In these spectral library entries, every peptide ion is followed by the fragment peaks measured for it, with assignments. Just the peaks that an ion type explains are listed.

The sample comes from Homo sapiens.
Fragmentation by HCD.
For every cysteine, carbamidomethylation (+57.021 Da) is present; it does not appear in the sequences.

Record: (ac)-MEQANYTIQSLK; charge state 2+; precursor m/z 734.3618
• 129.1024[73] [y1-H2O]
• 130.0867[109] [y1-NH3]
• 136.0759[58] [Y immonium]
• 146.0636[387] [a1]
• 147.1131[276] [y1]
• 174.0587[536] [b1]
• 186.0873[32] [internal-AN]
• 200.1032[80] [internal-QA]
• 240.0983[948] [internal-EQ-H2O]
• 258.1089[629] [internal-EQ]
• 260.1985[137] [y2]
• 303.1011[439] [b2]
• 311.1360[136] [internal-EQA-H2O]
• 314.1473[58] [internal-QAN]
• 329.1449[94] [internal-EQA]
• 329.1825[67] [internal-IQS]
• 347.2291[535] [y3]
• 413.1483[34] [b3-H2O]
• 431.1605[365] [b3]
• 457.2804[97] [y4-H2O]
• 458.2620[189] [y4-NH3]
• 475.2883[500] [y4]
• 484.1884[34] [b4-H2O]
• 502.1972[404] [b4]
• 574.3104[190] [y10-H2O^2]
• 588.2452[85] [a5]
• 588.3724[371] [y5]
• 616.2431[66] [b5]
• 689.4210[669] [y6]
• 779.3002[193] [b6]
• 834.4702[54] [y7-H2O]
• 852.4849[590] [y7]
• 948.5129[53] [y8-H2O]
• 949.5004[158] [y8-NH3]
• 966.5262[1000] [y8]
• 1020.5358[124] [y9-NH3]
• 1037.5651[824] [y9]
• 1148.5896[144] [y10-NH3]
• 1165.6211[200] [y10]
• 1277.6427[73] [y11-NH3]
• 1294.6664[58] [y11]
Assignment confidence: 0.99

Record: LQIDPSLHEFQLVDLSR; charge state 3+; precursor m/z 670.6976
• 101.0715[136] [Q immonium]
• 102.0553[134] [E immonium]
• 110.0716[235] [H immonium]
• 120.0809[746] [F immonium]
• 173.1286[128] [internal-SL-CO]
• 175.1192[163] [y1]
• 183.1131[91] [internal-SL-H2O]
• 185.0922[101] [internal-PS]
• 201.1235[232] [internal-SL]
• 214.1556[81] [a2]
• 225.1232[284] [b2-NH3]
• 229.1180[115] [internal-ID]
• 242.1497[747] [b2]
• 375.2347[164] [y3]
• 490.2675[147] [y4]
• 589.3361[124] [y5]
• 622.3264[195] [y10^2]
• 702.4122[128] [y6]
• 770.9099[1000] [y13^2]
• 818.4222[123] [b14^2]
• 828.4258[178] [y14^2]
• 830.4710[98] [y7]
• 884.9678[220] [y15^2]
• 885.4662[323] [y15^2+i]
• 977.5418[214] [y8]
• 1106.5767[189] [y9]
• 1243.6434[187] [y10]
Assignment confidence: 0.99